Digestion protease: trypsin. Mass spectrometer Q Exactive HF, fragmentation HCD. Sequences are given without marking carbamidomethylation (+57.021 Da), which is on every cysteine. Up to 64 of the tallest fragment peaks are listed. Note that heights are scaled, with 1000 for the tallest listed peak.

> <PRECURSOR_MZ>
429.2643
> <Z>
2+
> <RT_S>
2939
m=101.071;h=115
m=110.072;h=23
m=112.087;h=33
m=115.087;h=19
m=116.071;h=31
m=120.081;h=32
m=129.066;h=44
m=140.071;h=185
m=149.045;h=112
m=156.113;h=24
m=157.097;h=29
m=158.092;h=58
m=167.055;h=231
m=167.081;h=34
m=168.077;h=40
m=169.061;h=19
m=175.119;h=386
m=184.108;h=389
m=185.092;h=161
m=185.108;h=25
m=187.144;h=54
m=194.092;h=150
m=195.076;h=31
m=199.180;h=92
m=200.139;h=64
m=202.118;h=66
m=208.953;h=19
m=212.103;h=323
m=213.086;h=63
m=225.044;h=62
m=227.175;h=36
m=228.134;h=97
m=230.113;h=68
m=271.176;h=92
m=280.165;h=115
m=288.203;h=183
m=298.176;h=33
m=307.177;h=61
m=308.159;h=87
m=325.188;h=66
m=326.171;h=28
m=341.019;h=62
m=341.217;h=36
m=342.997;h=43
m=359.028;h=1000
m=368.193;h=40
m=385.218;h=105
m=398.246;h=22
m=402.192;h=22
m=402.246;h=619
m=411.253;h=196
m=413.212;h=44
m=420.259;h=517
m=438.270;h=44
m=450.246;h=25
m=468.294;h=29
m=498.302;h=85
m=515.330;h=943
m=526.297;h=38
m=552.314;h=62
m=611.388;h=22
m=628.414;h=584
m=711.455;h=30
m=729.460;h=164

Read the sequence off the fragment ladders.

The precursor's neutral mass is 856.514 Da, given m/z 429.2643 and charge 2+.

The y series goes from the C-terminus, and its starting value is water plus a proton (19.018):
y1 175.119: +156.101 = R
y2 288.203: +113.084 = L/I
y3 402.246: +114.043 = N
y4 515.330: +113.084 = L/I
y5 628.414: +113.084 = L/I
y6 729.460: +101.046 = T
Going from the last y ion to the whole peptide (MH+): 128.06 = Q

The peptide in the match is QTILNLR, at 856.513 Da by calculation. These steps cannot tell L from I.

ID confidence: 0.99
Explained peaks: 101.071 (a1), 112.087 (immonium R-NH3), 158.092 (y1-NH3), 175.119 (y1), 199.180 (internal IL-CO), 200.139 (internal LN-CO), 202.118 (a2), 212.103 (b2-H2O), 213.086 (b2-NH3), 227.175 (internal IL), 228.134 (internal LN), 230.113 (b2), 271.176 (y2-NH3), 288.203 (y2), 325.188 (b3-H2O), 326.171 (b3-NH3), 341.217 (internal ILN), 385.218 (y3-NH3), 402.246 (y3), 420.259 (parent-H2O^2), 438.270 (b4-H2O), 498.302 (y4-NH3), 515.330 (y4), 552.314 (b5-H2O), 611.388 (y5-NH3), 628.414 (y5), 711.455 (y6-H2O), 729.460 (y6)